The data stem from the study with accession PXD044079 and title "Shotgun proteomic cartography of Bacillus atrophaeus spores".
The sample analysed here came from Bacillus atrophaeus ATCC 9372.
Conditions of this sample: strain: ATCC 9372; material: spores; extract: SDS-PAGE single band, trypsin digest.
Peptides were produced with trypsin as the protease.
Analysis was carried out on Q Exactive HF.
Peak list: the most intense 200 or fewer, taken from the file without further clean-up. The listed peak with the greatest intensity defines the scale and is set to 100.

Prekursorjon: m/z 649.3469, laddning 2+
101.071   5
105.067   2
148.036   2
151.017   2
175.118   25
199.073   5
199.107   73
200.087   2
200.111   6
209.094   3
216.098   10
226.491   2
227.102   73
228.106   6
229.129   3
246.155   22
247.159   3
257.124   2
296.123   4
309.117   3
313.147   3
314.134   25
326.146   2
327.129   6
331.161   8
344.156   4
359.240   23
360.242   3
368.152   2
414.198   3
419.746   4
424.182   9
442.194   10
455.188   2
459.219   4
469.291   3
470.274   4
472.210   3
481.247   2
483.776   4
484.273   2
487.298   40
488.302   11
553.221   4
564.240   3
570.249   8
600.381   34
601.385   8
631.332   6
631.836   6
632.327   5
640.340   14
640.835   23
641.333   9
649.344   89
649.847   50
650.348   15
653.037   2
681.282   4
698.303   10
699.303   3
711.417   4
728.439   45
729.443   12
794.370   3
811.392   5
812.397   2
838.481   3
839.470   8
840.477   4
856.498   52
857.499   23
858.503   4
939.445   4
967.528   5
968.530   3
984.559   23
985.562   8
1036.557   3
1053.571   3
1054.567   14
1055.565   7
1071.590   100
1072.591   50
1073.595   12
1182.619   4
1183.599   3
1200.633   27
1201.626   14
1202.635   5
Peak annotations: 101.07 Imm-Q, 175.12 y1, 199.11 a2, 200.11 a2 isotope, 209.09 b2-H2O, 216.10 int(SQ), 227.10 b2, 228.11 b2 isotope, 229.13 y2-NH3, 246.16 y2, 247.16 y2 isotope, 257.12 int(QQ), 296.12 b3-H2O, 314.13 b3, 326.15 int(SQQ-H2O), 344.16 int(SQQ), 359.24 y3, 360.24 y3 isotope, 414.20 a4, 424.18 b4-H2O, 442.19 b4, 470.27 y4-NH3, 487.30 y4, 488.30 y4 isotope, 553.22 b5-NH3, 570.25 b5, 600.38 y5, 601.39 y5 isotope, 640.34 prec-H2O++, 640.84 prec-NH3++, 641.33 prec-NH3++ isotope, 649.34 prec++, 649.85 prec++ isotope, 650.35 prec++ 2nd isotope, 681.28 b6-NH3, 698.30 b6, 699.30 b6 isotope, 711.42 y6-NH3, 728.44 y6, 729.44 y6 isotope, 794.37 b7-NH3, 811.39 b7, 812.40 b7 isotope, 839.47 y7-NH3, 840.48 y7-NH3 isotope, 856.50 y7, 857.50 y7 isotope, 858.50 y7 2nd isotope, 939.45 b8, 967.53 y8-NH3, 968.53 y8-NH3 isotope, 984.56 y8, 985.56 y8 isotope, 1053.57 y9-H2O, 1054.57 y9-NH3, 1055.57 y9-NH3 isotope, 1071.59 y9, 1072.59 y9 isotope, 1073.60 y9 2nd isotope, 1182.62 y10-H2O, 1183.60 y10-NH3, 1200.63 y10, 1201.63 y10 isotope, 1202.64 y10 2nd isotope
Plausible peptides: {"PESQQQIQLAR": "confident"}
PTMs: none
Calculated monoisotopic mass: 1296.6786 Da
Share of listed intensity explained: 92%
Backbone bonds with an ion: 10 of 10
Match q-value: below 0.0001
Protein: Oxidoreductase (BATR1942_01325, A0ABM5LU34)
Precursor neutral mass: 1296.679 Da